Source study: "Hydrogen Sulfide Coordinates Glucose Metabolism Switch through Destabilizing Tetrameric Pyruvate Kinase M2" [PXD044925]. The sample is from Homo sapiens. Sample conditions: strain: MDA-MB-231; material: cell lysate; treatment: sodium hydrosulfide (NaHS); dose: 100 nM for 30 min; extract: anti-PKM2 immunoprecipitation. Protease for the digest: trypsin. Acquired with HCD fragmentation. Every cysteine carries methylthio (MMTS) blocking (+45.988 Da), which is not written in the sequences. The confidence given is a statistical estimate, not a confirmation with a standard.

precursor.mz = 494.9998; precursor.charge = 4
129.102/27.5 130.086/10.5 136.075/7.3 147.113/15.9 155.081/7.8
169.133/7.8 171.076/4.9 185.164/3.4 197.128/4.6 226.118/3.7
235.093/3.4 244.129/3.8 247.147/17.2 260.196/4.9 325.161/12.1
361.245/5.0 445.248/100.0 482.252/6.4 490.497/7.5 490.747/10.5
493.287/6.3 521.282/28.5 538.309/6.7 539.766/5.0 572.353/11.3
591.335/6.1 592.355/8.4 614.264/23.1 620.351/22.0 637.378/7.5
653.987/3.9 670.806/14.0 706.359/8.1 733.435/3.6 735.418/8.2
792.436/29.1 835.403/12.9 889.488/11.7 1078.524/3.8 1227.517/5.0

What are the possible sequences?
QGRPVVICDKEDTETIK (prob. 0.99)

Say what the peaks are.
147.113: y1; 260.196: y2; 361.245: y3; 591.335: y5; 706.359: y6; 835.403: y7; 482.252: y8++; 1078.524: y9; 539.766: y9++; 1227.517: y10; 614.264: y10++; 670.806: y11++; 538.309: b5; 637.378: b6; 129.102: y1-H2O; 130.086: y1-NH3; 325.161: b3-NH3; 521.282: b5-NH3; 620.351: b6-NH3; 733.435: b7-NH3; 490.497: precursor-H2O++++; 490.747: precursor-NH3++++; 169.133: internal PV-CO; 197.128: internal PV; 244.129: internal DK

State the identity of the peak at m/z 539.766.
The signal at m/z 539.766 corresponds to y9++, namely the last 9 residues (DKEDTETIK), charge 2+.

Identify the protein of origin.
Glutamine--fructose-6-phosphate aminotransferase [isomerizing] 1 (GFPT1, Q06210), residues 631 to 647.

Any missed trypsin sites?
The peptide has 1, after K10.